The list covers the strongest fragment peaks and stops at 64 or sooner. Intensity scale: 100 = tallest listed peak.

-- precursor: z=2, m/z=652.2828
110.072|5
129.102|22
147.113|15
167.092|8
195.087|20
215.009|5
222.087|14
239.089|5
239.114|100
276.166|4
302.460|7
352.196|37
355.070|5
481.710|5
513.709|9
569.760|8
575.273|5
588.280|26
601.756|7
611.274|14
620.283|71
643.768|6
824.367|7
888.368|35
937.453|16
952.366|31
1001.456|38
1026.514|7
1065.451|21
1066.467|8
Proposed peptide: THLGHEM[Oxidation]M[Oxidation]GMK
How sure: 0.70
Lower-ranked matches: THLGHEM[Oxidation]MGM[Oxidation]K (0.15); THLGHEMM[Oxidation]GM[Oxidation]K (0.10)
These differ only in where the modification sits.
From protein: Uncharacterized protein (A0A7M7TCF4); Species: Nasonia vitripennis; Observed mass: 1302.551 Da
Fragment annotation, assuming the first:
ion	m/z
y1	147.11
y8	952.37
y9	1065.45
y10^2+	601.76
b2	239.11
b3	352.20
b9^2+	513.71
y1-18	129.10
y8-64	888.37
y9-64	1001.46
y10-64^2+	569.76
precursor-64^2+	620.28
precursor-17^2+	643.77
internal-GH-28	167.09
internal-GH	195.09
immonium H	110.07

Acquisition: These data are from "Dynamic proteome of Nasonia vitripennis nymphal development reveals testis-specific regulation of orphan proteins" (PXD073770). organism=Nasonia vitripennis. Protease for the digest: trypsin. Measured on Q Exactive HF.